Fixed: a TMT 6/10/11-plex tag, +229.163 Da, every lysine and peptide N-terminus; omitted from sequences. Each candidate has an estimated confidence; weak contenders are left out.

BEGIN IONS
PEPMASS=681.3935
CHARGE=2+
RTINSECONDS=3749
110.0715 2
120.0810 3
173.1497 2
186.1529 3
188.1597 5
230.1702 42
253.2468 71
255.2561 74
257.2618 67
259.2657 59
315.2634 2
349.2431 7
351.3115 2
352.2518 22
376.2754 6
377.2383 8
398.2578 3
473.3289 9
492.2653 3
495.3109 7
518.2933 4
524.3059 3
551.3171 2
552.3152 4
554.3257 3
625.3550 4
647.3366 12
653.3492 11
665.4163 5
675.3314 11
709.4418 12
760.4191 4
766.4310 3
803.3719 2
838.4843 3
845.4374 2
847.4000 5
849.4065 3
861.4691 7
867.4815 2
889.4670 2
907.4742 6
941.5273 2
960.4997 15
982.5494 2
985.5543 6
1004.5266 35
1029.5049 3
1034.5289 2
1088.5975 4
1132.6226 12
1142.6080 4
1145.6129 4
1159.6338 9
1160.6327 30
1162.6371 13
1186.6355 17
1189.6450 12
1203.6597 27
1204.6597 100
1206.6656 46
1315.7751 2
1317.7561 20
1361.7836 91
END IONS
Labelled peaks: none made
Candidates, best first: no confident match

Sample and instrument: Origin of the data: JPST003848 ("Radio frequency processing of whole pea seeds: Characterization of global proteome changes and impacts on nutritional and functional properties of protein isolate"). Sample species: Lathyrus oleraceus subsp. oleraceus. Protein digestion was performed with trypsin. Instrument: Q Exactive.